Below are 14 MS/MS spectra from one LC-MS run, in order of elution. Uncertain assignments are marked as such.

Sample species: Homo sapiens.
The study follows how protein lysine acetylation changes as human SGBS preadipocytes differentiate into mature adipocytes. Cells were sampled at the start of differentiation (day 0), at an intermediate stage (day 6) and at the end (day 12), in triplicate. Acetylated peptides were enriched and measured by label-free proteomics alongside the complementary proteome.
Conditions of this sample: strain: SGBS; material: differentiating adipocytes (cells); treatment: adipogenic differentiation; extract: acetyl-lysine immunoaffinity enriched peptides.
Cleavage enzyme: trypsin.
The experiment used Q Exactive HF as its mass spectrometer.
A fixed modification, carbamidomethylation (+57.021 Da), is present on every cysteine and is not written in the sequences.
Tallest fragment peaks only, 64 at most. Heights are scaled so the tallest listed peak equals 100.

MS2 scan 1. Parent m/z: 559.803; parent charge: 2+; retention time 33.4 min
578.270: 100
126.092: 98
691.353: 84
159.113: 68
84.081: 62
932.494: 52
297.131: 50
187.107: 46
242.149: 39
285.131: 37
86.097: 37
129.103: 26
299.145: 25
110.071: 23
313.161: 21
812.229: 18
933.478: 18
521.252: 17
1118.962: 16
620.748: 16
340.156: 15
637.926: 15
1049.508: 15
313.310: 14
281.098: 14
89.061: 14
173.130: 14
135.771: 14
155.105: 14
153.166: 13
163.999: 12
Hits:
  SVAK[Acetyl]LGSVCR: strong, 85%
Modified residues: acetylation on K4
Ion assignments:
578.27: y5+
126.09: Imm-K(ac)-NH3
691.35: y6+
159.11: a2+
932.49: y8+
187.11: b2+
242.15: internal-AK[Acetyl]
86.10: Imm-L/I
521.25: y4+

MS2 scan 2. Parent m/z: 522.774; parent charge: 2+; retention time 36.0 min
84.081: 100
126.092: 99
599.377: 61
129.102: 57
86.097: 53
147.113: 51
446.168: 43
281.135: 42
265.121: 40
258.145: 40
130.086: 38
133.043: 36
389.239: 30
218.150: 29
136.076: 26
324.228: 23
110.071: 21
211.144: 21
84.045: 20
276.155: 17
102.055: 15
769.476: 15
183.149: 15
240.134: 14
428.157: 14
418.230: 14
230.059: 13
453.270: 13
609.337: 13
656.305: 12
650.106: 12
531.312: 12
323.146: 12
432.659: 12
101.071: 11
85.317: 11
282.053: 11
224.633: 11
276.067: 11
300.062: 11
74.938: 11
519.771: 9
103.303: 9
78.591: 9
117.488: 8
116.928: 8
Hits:
  CDK[Acetyl]PLLEK: very strong, 99%
Modified residues: acetylation on K3
Ion assignments:
84.08: Imm-K-NH3
126.09: Imm-K(ac)-NH3
599.38: y5+
129.10: y1-H2O+
86.10: Imm-L/I
147.11: y1+
446.17: b3+
258.15: y2-H2O+
130.09: y1-NH3+
133.04: a1+
389.24: y3+
324.23: internal-PLL
84.05: Imm-E-H2O
276.16: y2+
102.06: Imm-E
769.48: y6+
428.16: b3-H2O+
453.27: internal-PLLE
656.31: b5+
276.07: b2+

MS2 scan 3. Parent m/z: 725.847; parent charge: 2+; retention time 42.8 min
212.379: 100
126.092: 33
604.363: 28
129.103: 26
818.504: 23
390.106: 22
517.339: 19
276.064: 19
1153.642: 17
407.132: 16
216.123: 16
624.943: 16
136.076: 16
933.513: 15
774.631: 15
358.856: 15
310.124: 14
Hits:
  CDNQDTISSK[Acetyl]LK: very strong, 98%
Modified residues: acetylation on K10
Ion assignments:
126.09: Imm-K(ac)-NH3
604.36: y5+
129.10: y1-H2O+
818.50: y7+
390.11: b3+
517.34: y4+
276.06: b2+
933.51: y8+

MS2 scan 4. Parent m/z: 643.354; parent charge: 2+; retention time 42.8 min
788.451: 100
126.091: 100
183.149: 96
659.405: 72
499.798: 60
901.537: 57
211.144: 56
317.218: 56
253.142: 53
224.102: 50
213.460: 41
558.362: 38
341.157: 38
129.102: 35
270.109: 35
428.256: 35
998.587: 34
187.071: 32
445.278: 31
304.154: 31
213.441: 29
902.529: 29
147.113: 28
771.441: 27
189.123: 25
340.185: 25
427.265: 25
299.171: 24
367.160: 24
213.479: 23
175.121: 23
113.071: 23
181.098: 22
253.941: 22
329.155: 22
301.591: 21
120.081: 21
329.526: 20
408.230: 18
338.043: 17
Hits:
  EGTPLETIQK[Acetyl]K: very strong, 98%
Modified residues: acetylation on K10
Ion assignments:
788.45: y6+
126.09: Imm-K(ac)-NH3
659.41: y5+
499.80: y8++
901.54: y7+
317.22: y2+
558.36: y4+
129.10: y1-H2O+
270.11: b3-H2O+
998.59: y8+
187.07: b2+
445.28: y3+
147.11: y1+
340.19: internal-PLE
427.27: y3-H2O+
367.16: b4-H2O+

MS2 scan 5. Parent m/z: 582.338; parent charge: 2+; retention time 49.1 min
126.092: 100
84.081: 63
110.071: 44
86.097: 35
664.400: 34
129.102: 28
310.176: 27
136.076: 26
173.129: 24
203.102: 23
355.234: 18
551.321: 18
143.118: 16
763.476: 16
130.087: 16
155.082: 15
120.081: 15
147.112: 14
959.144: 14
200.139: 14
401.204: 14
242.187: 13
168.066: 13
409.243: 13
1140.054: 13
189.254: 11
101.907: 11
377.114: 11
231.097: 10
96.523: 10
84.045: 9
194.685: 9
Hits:
  TEK[Acetyl]VLAAVYK: very strong, 99%
Modified residues: acetylation on K3
Ion assignments:
126.09: Imm-K(ac)-NH3
84.08: Imm-K-NH3
86.10: Imm-L/I
664.40: y6+
129.10: y1-H2O+
310.18: y2+
136.08: Imm-Y
203.10: a2+
355.23: internal-VLAA
551.32: y5+
143.12: Imm-K(ac)
763.48: y7+
130.09: y1-NH3+
147.11: y1+
401.20: b3+
409.24: y3+
231.10: b2+
84.05: Imm-E-H2O

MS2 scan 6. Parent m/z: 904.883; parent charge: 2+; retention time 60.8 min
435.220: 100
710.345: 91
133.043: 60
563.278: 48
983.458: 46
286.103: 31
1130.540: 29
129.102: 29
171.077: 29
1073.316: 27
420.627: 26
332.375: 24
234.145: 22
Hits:
  TDCTSNFCLFQSNSK: strong, 90%
Modified residues: only the fixed ones
Ion assignments:
435.22: y4+
710.35: y6+
133.04: Imm-C(cam)
563.28: y5+
983.46: y8+
1130.54: y9+
129.10: y1-H2O+
234.15: y2+

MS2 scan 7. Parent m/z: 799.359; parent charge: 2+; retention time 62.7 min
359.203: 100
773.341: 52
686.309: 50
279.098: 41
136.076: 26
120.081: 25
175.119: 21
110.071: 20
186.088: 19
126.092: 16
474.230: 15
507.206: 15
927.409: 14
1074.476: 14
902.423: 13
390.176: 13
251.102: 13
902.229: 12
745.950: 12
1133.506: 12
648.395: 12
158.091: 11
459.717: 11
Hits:
  YDLDFK[Acetyl]SPDDPSR selected as M+1: strong, 90%
Modified residues: acetylation on K6
Ion assignments:
359.20: y3+
773.34: y7+
686.31: y6+
279.10: b2+
136.08: Imm-Y
120.08: Imm-F
175.12: y1+
126.09: Imm-K(ac)-NH3
474.23: y4+
507.21: b4+
251.10: a2+
158.09: y1-NH3+

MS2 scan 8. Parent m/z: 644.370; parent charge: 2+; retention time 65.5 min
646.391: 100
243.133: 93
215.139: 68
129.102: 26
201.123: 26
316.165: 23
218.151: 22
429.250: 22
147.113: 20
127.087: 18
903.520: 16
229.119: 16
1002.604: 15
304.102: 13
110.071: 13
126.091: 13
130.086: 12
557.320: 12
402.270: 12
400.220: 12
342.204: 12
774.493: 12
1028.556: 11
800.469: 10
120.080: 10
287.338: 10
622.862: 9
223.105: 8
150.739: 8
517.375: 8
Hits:
  IEVEK[Acetyl]PFAIAK selected as M+1: strong, 90%
Modified residues: acetylation on K5
Ion assignments:
646.39: y6+
243.13: b2+
215.14: a2+
129.10: y1-H2O+
201.12: y2-NH3+
316.17: internal-PFA
218.15: y2+
429.25: internal-PFAI
147.11: y1+
229.12: internal-EV
126.09: Imm-K(ac)-NH3
130.09: y1-NH3+
402.27: y4+
342.20: b3+
120.08: Imm-F

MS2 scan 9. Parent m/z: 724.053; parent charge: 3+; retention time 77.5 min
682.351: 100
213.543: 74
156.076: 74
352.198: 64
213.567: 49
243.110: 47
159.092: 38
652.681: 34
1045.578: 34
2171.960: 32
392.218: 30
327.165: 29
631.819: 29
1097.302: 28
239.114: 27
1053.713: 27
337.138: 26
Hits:
  TLHTTASNWLHLIPQTLSH: strong, 90%
Modified residues: none
Ion assignments:
682.35: y6+
156.08: y1+
352.20: b3+
243.11: y2+
159.09: Imm-W
1045.58: y9+
327.17: internal-PQT
631.82: b11++
239.11: internal-HT

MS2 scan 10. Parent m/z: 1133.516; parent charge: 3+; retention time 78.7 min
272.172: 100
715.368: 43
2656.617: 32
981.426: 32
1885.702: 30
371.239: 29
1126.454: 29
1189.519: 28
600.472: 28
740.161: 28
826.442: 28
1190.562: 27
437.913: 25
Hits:
  VQVQDNEGCPVEALVK[Acetyl]DN[Deamidated]GNGTYSCSYVPR: very weak, 25%
  VQVQDNEGCPVEALVK[Acetyl]DNGN[Deamidated]GTYSCSYVPR: very weak, 25%
  VQVQDN[Deamidated]EGCPVEALVK[Acetyl]DNGNGTYSCSYVPR: very weak, 5%
Ion assignments for the leading candidate:
272.17: y2+
371.24: y3+
1189.52: y10+

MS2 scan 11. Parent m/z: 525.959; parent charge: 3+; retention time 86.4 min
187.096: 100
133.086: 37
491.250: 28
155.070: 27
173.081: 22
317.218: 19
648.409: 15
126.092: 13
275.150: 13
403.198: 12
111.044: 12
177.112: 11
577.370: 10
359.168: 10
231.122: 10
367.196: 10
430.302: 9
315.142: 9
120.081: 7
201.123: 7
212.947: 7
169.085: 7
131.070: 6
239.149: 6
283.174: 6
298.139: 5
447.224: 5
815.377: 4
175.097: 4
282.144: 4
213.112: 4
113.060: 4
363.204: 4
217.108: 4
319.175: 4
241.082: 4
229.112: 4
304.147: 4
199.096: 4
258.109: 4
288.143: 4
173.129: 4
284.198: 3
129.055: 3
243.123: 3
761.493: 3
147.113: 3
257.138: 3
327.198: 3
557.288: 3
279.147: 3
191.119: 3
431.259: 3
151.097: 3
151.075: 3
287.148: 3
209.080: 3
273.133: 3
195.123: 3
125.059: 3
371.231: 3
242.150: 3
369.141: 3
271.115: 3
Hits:
  VNTLEEEFLALKK[Acetyl]: very weak, 25%
  VNTLEEEFLALK[Acetyl]K: very weak, 15%
Ion assignments for the leading candidate:
317.22: y2+
126.09: Imm-K(ac)-NH3
430.30: y3+
120.08: Imm-F
298.14: b3-NH3+
815.38: b7+
761.49: y6+
557.29: b5+

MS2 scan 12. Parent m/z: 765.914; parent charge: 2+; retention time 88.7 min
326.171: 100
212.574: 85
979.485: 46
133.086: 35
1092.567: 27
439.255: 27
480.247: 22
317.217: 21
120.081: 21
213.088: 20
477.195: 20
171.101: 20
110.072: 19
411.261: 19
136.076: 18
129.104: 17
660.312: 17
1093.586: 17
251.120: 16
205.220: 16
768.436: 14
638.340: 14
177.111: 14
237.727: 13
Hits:
  DPLIIPTDYWK[Acetyl]K: strong, 85%
Modified residues: acetylation on K11
Ion assignments:
326.17: b3+
979.49: y7+
1092.57: y8+
439.26: b4+
317.22: y2+
213.09: b2+
477.20: internal-PTDY
411.26: a4+
136.08: Imm-Y
129.10: y1-H2O+

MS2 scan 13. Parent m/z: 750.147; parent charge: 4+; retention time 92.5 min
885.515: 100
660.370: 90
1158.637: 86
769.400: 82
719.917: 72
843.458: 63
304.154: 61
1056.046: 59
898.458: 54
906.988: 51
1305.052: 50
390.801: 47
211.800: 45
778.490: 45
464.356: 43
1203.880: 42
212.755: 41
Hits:
  FNHLSAVSESIQALGWVAMAPKPGPYVK: weak, 60%
Ion assignments:
885.52: y8+
660.37: y6+
1158.64: y11+
769.40: b7+
906.99: y17++

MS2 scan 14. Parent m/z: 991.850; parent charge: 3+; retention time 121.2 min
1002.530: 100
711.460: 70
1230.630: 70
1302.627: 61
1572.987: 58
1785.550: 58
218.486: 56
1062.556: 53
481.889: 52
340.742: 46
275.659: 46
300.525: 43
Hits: not identified